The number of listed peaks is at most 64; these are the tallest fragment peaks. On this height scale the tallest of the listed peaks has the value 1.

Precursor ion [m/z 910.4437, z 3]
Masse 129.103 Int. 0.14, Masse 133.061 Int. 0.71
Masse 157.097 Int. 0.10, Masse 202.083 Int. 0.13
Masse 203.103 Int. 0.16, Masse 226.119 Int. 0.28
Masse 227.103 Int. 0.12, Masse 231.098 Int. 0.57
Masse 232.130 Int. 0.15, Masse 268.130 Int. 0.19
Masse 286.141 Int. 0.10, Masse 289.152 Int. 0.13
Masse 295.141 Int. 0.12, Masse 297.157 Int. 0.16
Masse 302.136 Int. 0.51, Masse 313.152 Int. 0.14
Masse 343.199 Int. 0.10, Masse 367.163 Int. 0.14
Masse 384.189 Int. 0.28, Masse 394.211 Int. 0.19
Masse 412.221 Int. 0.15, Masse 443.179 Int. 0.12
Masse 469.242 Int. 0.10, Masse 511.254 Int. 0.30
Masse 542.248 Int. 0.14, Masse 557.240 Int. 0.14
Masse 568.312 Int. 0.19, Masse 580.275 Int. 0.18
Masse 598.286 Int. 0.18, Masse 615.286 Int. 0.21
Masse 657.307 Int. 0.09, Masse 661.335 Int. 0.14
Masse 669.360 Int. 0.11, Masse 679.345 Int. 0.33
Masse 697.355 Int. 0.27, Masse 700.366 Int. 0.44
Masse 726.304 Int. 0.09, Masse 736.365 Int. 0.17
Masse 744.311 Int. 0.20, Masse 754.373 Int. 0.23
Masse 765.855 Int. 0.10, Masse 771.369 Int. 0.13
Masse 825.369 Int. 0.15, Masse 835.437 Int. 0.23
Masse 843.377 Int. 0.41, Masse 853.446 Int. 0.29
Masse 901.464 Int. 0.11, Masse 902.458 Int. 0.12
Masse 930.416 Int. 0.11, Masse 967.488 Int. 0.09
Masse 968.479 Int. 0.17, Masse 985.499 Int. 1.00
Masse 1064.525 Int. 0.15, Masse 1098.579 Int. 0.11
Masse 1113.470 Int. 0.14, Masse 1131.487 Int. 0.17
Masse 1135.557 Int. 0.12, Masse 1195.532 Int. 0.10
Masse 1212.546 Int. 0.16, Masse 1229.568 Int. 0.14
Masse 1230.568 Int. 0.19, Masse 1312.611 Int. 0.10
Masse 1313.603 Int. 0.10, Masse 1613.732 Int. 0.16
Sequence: TEAPESEVSNSVSNVTIPSTPQSVGVN (99%)
Molecular formula: C113H185N31O47 | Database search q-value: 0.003 | From protein: Histone-lysine N-methyltransferase SETD5 (SETD5, Q9C0A6) | Organism: Homo sapiens | Neutral mass: 2728.309 Da | Specificity: one end was not made by the enzyme | Stretches of unproven order: T1-E2, P4-E7, N10-S11, S13-T16, P18-T20, P21-V24
What each peak is:
Masse 129.103 Int. 0.14 <internal VG-CO>, Masse 133.061 Int. 0.71 <y_1>
Masse 157.097 Int. 0.10 <internal VG>, Masse 202.083 Int. 0.13 <internal SN>
Masse 203.103 Int. 0.16 <a_2>, Masse 226.119 Int. 0.28 <internal PQ>
Masse 227.103 Int. 0.12 <internal PE>, Masse 231.098 Int. 0.57 <b_2>
Masse 232.130 Int. 0.15 <y_2>, Masse 268.130 Int. 0.19 <internal PST-H2O>
Masse 286.141 Int. 0.10 <internal PST>, Masse 289.152 Int. 0.13 <y_3>
Masse 295.141 Int. 0.12 <internal PQS-H2O>, Masse 297.157 Int. 0.16 <?>
Masse 302.136 Int. 0.51 <b_3>, Masse 313.152 Int. 0.14 <internal PQS>
Masse 343.199 Int. 0.10 <internal SVGV>, Masse 367.163 Int. 0.14 <?>
Masse 384.189 Int. 0.28 <?>, Masse 394.211 Int. 0.19 <?>
Masse 412.221 Int. 0.15 <internal PQSV>, Masse 443.179 Int. 0.12 <internal PESE>
Masse 469.242 Int. 0.10 <internal PQSVG>, Masse 511.254 Int. 0.30 <internal PSTPQ>
Masse 542.248 Int. 0.14 <internal PESEV>, Masse 557.240 Int. 0.14 <?>
Masse 568.312 Int. 0.19 <internal PQSVGV>, Masse 580.275 Int. 0.18 <?>
Masse 598.286 Int. 0.18 <internal PSTPQS>, Masse 615.286 Int. 0.21 <?>
Masse 657.307 Int. 0.09 <?>, Masse 661.335 Int. 0.14 <?>
Masse 669.360 Int. 0.11 <?>, Masse 679.345 Int. 0.33 <?>
Masse 697.355 Int. 0.27 <?>, Masse 700.366 Int. 0.44 <y_7>
Masse 726.304 Int. 0.09 <b_7-H2O>, Masse 736.365 Int. 0.17 <?>
Masse 744.311 Int. 0.20 <b_7>, Masse 754.373 Int. 0.23 <?>
Masse 765.855 Int. 0.10 <?>, Masse 771.369 Int. 0.13 <?>
Masse 825.369 Int. 0.15 <b_8-H2O>, Masse 835.437 Int. 0.23 <?>
Masse 843.377 Int. 0.41 <b_8>, Masse 853.446 Int. 0.29 <?>
Masse 901.464 Int. 0.11 <?>, Masse 902.458 Int. 0.12 <?>
Masse 930.416 Int. 0.11 <b_9>, Masse 967.488 Int. 0.09 <y_10-H2O>
Masse 968.479 Int. 0.17 <y_10-NH3>, Masse 985.499 Int. 1.00 <y_10>
Masse 1064.525 Int. 0.15 <?>, Masse 1098.579 Int. 0.11 <y_11>
Masse 1113.470 Int. 0.14 <b_11-H2O>, Masse 1131.487 Int. 0.17 <b_11>
Masse 1135.557 Int. 0.12 <?>, Masse 1195.532 Int. 0.10 <?>
Masse 1212.546 Int. 0.16 <b_12-H2O>, Masse 1229.568 Int. 0.14 <?>
Masse 1230.568 Int. 0.19 <b_12>, Masse 1312.611 Int. 0.10 <?>
Masse 1313.603 Int. 0.10 <?>, Masse 1613.732 Int. 0.16 <b_16-H2O>

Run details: The sample comes from Homo sapiens. Experimental condition: strain: HEK293T; material: cells, anti-FLAG immunoprecipitate (SETD5 gel band); genotype: Flag-SETD5 and OGT overexpression; treatment: Thiamet-G (OGA inhibitor); extract: anti-FLAG immunoprecipitation, in-gel tryptic digest. Digestion of the proteins employed trypsin. The instrument in this experiment was Orbitrap Fusion Lumos; ions were fragmented by HCD.